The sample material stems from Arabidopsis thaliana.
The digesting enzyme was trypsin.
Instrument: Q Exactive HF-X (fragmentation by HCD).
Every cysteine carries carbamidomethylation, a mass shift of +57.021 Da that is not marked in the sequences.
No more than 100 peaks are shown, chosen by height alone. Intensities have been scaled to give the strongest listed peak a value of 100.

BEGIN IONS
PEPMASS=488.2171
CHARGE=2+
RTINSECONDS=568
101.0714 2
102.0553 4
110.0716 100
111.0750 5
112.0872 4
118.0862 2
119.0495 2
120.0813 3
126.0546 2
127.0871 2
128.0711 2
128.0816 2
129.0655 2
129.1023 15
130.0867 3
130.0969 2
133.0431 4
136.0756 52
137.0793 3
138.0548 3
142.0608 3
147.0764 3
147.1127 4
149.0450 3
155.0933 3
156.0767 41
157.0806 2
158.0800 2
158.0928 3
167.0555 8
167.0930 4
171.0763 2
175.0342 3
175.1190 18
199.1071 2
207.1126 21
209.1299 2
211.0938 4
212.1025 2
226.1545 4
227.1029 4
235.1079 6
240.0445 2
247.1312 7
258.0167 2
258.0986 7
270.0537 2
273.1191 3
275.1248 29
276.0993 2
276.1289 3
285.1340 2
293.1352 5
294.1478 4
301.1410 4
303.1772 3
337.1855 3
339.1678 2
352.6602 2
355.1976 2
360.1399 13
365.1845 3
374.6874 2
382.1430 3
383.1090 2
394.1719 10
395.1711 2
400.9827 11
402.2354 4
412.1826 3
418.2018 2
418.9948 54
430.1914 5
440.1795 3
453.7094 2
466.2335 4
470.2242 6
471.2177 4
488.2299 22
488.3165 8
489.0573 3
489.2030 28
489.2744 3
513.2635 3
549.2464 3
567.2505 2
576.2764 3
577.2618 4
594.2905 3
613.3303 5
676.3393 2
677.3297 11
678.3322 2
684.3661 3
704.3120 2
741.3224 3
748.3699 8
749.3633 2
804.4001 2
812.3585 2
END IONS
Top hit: YAM[Oxidation]QTAM[Oxidation]K [99%]
Chemical formula: C40H66N10O14S2
Monoisotopic mass: 974.4201 Da
Matched intensity: 23%
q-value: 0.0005
Precursor neutral mass: 974.420 Da
Order not shown by the fragments: none
Fragment assignments:
101.0714,Imm-Q
129.1023,y1-H2O
130.0867,y1-NH3
136.0756,Imm-Y
137.0793,Imm-Y isotope
147.1127,y1
207.1126,a2
235.1079,b2
294.1478,y2
365.1845,y3
382.1430,b3
402.2354,y4-CH4SO
466.2335,y4
576.2764,y5-H2O
577.2618,y5-NH3
594.2905,y5
677.3297,y6-CH4SO
678.3322,y6-CH4SO isotope
741.3224,y6
748.3699,y7-CH4SO
812.3585,y7